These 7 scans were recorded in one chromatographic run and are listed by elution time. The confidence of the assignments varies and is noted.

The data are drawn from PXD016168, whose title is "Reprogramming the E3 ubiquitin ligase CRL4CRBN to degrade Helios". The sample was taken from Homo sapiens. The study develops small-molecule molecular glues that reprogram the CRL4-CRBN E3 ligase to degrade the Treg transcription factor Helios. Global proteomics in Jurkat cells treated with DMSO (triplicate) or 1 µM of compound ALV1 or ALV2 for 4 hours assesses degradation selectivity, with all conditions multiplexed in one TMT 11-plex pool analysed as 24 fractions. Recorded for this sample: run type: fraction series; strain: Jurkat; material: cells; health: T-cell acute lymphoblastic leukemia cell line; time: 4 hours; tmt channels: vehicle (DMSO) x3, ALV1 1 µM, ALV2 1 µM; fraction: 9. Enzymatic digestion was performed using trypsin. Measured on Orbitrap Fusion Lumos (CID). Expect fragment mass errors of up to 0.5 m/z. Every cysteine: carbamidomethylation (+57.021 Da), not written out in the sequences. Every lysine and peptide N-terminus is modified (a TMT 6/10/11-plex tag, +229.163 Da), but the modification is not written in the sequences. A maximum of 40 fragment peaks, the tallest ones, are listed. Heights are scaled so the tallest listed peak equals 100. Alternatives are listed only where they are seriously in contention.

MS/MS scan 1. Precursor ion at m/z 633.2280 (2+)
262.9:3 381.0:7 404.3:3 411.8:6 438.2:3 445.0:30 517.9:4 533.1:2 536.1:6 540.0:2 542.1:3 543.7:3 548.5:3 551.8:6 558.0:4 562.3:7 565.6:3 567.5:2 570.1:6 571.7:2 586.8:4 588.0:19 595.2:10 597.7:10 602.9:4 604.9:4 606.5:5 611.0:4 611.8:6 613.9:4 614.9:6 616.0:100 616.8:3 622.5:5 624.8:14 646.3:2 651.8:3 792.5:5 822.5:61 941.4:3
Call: no peptide assigned

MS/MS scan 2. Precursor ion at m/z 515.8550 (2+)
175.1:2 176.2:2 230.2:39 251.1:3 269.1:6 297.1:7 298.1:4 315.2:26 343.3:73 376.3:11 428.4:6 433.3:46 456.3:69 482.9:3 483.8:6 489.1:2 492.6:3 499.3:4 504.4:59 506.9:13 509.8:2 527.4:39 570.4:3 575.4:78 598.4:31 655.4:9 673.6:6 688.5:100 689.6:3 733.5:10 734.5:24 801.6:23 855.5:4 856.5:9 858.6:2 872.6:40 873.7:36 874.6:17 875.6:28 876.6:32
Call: unidentified

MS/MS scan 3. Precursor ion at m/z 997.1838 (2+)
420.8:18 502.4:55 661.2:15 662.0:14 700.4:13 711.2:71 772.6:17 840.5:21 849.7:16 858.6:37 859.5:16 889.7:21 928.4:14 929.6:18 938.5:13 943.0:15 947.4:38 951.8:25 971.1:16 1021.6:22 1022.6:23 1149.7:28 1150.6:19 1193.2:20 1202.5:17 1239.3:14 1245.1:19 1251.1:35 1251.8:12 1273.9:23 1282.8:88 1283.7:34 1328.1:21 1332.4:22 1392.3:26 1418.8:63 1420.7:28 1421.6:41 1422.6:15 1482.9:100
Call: not identified

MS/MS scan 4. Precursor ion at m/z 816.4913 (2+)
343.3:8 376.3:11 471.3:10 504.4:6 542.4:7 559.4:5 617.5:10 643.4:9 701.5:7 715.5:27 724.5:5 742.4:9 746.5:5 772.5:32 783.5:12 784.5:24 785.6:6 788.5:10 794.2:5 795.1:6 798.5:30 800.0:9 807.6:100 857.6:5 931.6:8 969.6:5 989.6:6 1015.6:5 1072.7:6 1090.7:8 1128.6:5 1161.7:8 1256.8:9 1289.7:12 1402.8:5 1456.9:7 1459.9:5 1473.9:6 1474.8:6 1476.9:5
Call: no peptide assigned

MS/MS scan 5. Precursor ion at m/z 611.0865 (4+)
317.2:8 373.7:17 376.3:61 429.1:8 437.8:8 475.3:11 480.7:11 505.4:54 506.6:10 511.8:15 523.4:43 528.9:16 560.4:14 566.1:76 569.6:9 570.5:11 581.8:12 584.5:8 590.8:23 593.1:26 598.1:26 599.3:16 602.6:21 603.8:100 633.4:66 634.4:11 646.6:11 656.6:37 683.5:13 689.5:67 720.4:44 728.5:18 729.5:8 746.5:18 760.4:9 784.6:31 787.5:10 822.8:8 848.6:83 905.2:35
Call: LSLHNDISAMQQQLQEK, high
Protein: Centriolin (CNTRL, Q7Z7A1)
What each peak is:
| m/z | ion |
|---|---|
| 317.2 | y3^2 |
| 373.7 | y4^2 |
| 376.3 | y1 |
| 437.8 | y5^2 |
| 505.4 | y2 |
| 506.6 | y2 M+1 |
| 511.8 | b7^2 |
| 566.1 | y7^2 |
| 581.8 | b9-H2O^2 |
| 590.8 | b9^2 |
| 633.4 | y3 |
| 634.4 | y3 M+1 |
| 656.6 | b10^2 |
| 720.4 | b11^2 |
| 728.5 | y4-H2O |
| 746.5 | y4 |
| 784.6 | b12^2 |
| 848.6 | b13^2 |
| 905.2 | b14^2 |

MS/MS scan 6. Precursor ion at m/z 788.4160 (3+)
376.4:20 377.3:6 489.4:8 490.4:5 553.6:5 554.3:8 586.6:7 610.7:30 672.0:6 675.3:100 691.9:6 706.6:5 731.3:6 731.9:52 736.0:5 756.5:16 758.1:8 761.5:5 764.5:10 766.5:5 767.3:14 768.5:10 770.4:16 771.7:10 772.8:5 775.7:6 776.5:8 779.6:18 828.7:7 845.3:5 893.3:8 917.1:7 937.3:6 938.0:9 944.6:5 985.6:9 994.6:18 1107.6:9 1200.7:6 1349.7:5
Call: no reliable match

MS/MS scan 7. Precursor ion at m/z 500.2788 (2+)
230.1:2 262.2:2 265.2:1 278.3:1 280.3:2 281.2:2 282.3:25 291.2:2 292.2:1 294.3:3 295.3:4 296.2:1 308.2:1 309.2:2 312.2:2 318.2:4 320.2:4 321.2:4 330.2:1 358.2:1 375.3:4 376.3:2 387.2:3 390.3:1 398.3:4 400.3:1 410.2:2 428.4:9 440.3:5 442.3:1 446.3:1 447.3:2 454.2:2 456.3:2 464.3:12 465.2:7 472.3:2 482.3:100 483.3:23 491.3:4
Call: no confident match